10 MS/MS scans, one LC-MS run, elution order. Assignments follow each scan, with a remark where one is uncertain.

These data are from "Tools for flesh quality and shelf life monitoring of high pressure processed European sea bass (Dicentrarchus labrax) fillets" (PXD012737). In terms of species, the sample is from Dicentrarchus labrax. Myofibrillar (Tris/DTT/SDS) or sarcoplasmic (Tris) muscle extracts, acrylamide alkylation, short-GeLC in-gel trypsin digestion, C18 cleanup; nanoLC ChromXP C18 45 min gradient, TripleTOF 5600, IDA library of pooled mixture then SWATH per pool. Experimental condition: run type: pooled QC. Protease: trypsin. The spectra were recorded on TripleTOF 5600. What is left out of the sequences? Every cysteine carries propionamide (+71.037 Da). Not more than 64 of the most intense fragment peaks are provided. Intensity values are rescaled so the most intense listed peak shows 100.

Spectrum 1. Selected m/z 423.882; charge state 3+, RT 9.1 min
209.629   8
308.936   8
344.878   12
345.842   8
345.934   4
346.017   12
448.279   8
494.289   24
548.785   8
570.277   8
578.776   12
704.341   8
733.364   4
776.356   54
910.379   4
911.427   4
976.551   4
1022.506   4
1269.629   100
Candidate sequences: none found

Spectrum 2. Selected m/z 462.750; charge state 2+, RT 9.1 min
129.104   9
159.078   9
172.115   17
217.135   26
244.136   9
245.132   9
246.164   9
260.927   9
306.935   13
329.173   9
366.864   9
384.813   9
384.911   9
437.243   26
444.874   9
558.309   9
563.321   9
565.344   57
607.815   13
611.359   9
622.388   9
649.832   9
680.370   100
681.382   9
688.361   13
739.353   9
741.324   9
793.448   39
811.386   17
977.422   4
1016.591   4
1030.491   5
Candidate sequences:
#1 MLDKYVR | 0.75
#2 other | 0.25
Annotation:
217.135 → a2
245.132 → b2
437.243 → y3
565.344 → y4
680.370 → y5
793.448 → y6

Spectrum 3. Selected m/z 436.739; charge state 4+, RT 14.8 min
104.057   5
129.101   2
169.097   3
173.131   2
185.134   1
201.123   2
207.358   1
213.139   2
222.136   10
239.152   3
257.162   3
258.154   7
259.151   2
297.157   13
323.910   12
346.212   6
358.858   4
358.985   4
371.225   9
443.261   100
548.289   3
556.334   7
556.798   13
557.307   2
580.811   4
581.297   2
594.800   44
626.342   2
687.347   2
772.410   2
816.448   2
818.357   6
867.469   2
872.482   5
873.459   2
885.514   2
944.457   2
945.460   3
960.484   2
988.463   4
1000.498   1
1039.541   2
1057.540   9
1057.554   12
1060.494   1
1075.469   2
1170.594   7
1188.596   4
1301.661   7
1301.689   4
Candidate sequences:
#1 KLEKGESIDGMIPAQK | 0.90
Molecular formula: C75H130N20O25S
Protein: creatine kinase (ckmb, A0A8C4FDU7)
Order not shown by the fragments: K1-E3, K4-S7, D9-G10, A14-K16
Annotation:
129.101 → y1-H2O
169.097 → internal PA
201.123 → internal SI
222.136 → y4++
257.162 → y2-H2O
297.157 → internal PAQ
346.212 → y3
371.225 → b3
443.261 → y4
594.800 → b11++
687.347 → y13++
772.410 → b7
885.514 → b8
1039.541 → b10-H2O
1057.554 → b10
1170.594 → b11-H2O
1188.596 → b11
1301.689 → b12

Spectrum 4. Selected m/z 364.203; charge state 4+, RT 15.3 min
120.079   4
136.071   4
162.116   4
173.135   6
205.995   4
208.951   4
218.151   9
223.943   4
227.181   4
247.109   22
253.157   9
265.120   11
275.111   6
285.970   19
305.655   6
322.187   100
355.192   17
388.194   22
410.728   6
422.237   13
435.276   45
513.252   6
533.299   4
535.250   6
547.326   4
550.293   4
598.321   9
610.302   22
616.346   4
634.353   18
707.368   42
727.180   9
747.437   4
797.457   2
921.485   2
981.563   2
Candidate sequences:
#1 SIKGFTLPPHNSR | 0.90
Molecular formula: C65H104N20O18
Order not shown by the fragments: S1-F5, H10-R13
Annotation:
120.079 → imm F
305.655 → y5++
513.252 → y4
610.302 → y5
616.346 → b6-H2O
634.353 → b6
747.437 → b7
921.485 → y8

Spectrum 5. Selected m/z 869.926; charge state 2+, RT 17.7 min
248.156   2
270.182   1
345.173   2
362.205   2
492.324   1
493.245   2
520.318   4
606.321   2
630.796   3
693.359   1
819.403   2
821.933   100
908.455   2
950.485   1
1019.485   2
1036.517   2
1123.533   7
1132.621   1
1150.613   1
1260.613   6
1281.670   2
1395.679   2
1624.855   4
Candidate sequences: no peptide assigned

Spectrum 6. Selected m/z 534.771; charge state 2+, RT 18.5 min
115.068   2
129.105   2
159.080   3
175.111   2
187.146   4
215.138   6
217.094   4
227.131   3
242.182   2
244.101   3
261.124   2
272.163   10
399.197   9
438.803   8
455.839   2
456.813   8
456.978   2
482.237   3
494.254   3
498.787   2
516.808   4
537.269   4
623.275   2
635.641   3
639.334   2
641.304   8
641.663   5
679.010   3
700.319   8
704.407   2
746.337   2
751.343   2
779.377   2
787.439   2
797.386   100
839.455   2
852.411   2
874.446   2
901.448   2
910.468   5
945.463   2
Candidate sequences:
#1 SAIPYGGFEK | 0.75
#2 other | 0.25
Annotation:
261.124 → internal PY
272.163 → b3
399.197 → y7++
537.269 → y5
779.377 → y7-H2O
797.386 → y7
910.468 → y8

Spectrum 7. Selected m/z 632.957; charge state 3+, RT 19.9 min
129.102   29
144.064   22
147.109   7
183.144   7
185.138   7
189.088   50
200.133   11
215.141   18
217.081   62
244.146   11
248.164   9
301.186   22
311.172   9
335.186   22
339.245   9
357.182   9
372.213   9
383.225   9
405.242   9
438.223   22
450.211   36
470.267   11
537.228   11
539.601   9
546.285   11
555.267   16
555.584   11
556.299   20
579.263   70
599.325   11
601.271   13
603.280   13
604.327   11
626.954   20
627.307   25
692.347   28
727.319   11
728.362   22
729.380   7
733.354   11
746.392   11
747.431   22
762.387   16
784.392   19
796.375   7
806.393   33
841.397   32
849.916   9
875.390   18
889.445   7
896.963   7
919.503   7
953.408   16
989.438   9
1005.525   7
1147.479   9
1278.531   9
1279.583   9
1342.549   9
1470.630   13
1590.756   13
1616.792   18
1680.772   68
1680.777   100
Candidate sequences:
#1 DTPLKMEEM[+15.9949]NLEDSTK | 0.80
#2 DTPLKM[+15.9949]EEMNLEDSTK | 0.20
Annotation under the best match:
129.102 → y1-H2O
189.088 → a2
217.081 → b2
248.164 → y2
335.186 → y3
450.211 → y4
537.228 → b9-H2O++
579.263 → y5
599.325 → internal PLKME
626.954 → precursor-H2O+++
692.347 → y6
727.319 → y12-NH3++
728.362 → internal PLKMEE
806.393 → y7
953.408 → y8
1342.549 → y11
1470.630 → y12
1680.777 → y14

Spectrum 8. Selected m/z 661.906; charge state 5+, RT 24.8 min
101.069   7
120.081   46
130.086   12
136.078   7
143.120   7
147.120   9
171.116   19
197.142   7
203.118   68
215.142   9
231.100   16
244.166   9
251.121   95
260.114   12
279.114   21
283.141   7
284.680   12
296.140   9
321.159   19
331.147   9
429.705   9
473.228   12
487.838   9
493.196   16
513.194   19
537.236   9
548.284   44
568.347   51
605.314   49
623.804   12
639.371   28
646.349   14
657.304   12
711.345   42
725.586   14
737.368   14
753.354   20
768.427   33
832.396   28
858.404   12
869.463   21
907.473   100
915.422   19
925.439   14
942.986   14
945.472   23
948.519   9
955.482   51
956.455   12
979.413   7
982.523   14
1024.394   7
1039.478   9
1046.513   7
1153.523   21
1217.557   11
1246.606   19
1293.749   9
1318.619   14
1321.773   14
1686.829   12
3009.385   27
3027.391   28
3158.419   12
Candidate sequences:
#1 FMQASEDHMKNHYLDLKDM[+15.9949]PFYGGLCK | 0.85
#2 other | 0.15
Molecular formula: C146H217N37O43S4
Protein: Nucleoside diphosphate kinase B (LOC127374644, A0A8C4HBL2)
Order not shown by the fragments: Q3-H12, L14-M19, G23-L25, C26-K27
Annotation:
120.081 → imm F
130.086 → y1-NH3
136.078 → imm Y
251.121 → a2
279.114 → b2
321.159 → y2
429.705 → y7++
548.284 → y5
711.345 → y6
858.404 → y7
925.439 → y15++
955.482 → y8
1153.523 → y10-CH4SO
1686.829 → y14
3009.385 → y25-H2O
3027.391 → y25
3158.419 → y26

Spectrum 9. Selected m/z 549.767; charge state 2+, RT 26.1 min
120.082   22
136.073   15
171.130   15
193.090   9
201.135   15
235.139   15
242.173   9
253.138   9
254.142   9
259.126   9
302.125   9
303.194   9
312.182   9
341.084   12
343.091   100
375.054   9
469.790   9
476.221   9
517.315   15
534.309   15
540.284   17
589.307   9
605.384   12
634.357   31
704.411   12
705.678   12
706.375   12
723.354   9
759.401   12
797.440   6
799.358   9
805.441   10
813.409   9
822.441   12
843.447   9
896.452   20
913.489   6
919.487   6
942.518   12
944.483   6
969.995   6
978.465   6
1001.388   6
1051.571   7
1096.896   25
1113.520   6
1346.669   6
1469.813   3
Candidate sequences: no peptide assigned

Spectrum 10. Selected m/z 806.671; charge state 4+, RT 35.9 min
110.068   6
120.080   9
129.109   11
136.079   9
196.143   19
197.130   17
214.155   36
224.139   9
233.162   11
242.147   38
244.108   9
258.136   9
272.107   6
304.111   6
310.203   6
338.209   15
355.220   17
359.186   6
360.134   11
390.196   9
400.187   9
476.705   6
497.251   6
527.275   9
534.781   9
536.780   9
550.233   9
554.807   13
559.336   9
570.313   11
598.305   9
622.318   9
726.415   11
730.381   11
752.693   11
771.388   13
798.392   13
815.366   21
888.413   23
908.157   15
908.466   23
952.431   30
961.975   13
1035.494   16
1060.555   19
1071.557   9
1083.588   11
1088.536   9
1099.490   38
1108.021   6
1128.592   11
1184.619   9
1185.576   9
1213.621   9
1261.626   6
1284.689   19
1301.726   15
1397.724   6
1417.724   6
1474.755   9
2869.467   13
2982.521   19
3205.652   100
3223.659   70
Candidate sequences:
#1 QLLFTADDRIKPCIGGVILFHETM[+15.9949]YQK | 0.90
Molecular formula: C146H231N37O41S2
Order not shown by the fragments: Q1-L2, F4-R9, I10-K11, P12-L19, E22-K27
Annotation:
110.068 → imm H
120.080 → imm F
214.155 → a2
224.139 → b2-H2O
242.147 → b2
338.209 → b3-NH3
476.705 → y7++
598.305 → internal PCIGGV
622.318 → y5-CH4SO
815.366 → y6
952.431 → y7
961.975 → y16++
1035.494 → y8-CH4SO
1060.555 → b9
1099.490 → y8
1284.689 → b11-NH3
1301.726 → b11
2869.467 → y24
2982.521 → y25
3223.659 → precursor